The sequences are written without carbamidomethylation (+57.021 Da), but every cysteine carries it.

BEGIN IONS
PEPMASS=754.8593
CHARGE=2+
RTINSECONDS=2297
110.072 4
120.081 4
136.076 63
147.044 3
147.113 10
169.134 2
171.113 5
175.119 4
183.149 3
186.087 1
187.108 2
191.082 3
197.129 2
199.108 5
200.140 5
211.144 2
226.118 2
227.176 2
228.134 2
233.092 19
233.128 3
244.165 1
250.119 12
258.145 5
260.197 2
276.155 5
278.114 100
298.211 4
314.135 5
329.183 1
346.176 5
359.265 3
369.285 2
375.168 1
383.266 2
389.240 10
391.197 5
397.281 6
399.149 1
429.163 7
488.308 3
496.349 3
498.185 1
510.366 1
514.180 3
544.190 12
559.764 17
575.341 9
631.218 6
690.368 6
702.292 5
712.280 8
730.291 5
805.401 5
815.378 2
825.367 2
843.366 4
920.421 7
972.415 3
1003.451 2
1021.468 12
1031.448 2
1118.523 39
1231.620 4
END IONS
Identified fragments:
- y1, 147.113
- y2, 276.155
- y3, 389.240
- y4, 488.308
- y5, 575.341
- y6, 690.368
- y7, 805.401
- y8, 920.421
- y9, 1021.468
- y10, 1118.523
- y10^2, 559.764
- b2, 278.114
- b3, 391.197
- y2-H2O, 258.145
- y9-H2O, 1003.451
- a2, 250.119
- int(PT-CO), 171.113
- int(LP-CO), 183.149
- int(SV), 187.108
- int(PT), 199.108
- int(NL-CO), 200.140
- int(LP), 211.144
- int(NL), 228.134
- int(PTD), 314.135
- int(PTDD), 429.163
- int(PTDDD), 544.190
- int(PTDDDS), 631.218
- Imm-Y, 136.076
What it could be:
1. YNLPTDDDSVLEK [99%]
Calculated monoisotopic mass: 1507.7042 Da
Precursor error: -0.1 ppm
Bond coverage: 11 of 12
Protein's organism: Canis lupus
Precursor neutral mass: 1507.704 Da
Residues the ladder does not order: Y1-N2

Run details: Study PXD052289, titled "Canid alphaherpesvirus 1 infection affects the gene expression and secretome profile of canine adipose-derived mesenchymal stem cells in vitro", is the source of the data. Sample source (organism): Canis lupus familiaris. Conditions of this sample: material: secretome (conditioned medium) of adipose-derived mesenchymal stem cells; medium: DMEM low glucose. Protease for the digest: trypsin. These spectra were measured on Q Exactive Plus.